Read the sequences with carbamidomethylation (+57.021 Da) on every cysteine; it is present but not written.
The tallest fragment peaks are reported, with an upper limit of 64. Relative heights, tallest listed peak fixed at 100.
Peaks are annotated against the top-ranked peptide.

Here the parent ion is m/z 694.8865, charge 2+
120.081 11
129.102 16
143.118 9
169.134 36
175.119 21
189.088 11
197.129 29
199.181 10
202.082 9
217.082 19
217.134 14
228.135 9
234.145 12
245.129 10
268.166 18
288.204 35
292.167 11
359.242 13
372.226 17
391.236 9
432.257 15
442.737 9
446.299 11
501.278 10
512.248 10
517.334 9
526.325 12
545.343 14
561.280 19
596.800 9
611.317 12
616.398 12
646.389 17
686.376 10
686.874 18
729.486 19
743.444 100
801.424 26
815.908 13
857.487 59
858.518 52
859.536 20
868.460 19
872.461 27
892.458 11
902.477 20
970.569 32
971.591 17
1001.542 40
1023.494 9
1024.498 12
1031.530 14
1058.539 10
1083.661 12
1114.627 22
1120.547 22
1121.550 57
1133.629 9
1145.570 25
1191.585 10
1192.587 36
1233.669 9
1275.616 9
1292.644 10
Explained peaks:
y1-H2O	129.102
a2	189.088
b2	217.082
y2	234.145
y4	446.299
y5	517.334
y6	616.398
p-NH3++	686.376
y7	729.486
y8	858.518
Peptide matches: {"TDSNIEIVALVSK": 0.90}
Modified residues: none
Formula: C60H105N15O22
Explained intensity: 14%
Bonds covered: 7 of 12
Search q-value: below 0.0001
Further peaks fit a co-eluting peptide: YKVPANASAVILNPTLVASR, 3+, precursor 695.40. Ions: y1 175.119, b2 292.167, b3 391.236, y4 432.257, y5 545.343, y6 646.389, y7 743.444, y8 857.487, b9 902.477, y9 970.569, b10 1001.542, b11 1114.627

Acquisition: The analysed material came from Mycobacterium tuberculosis H37Rv. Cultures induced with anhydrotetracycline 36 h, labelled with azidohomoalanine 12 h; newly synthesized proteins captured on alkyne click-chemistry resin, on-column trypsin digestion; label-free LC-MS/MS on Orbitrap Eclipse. For digestion, trypsin was used. Mass spectrometer: Orbitrap Eclipse.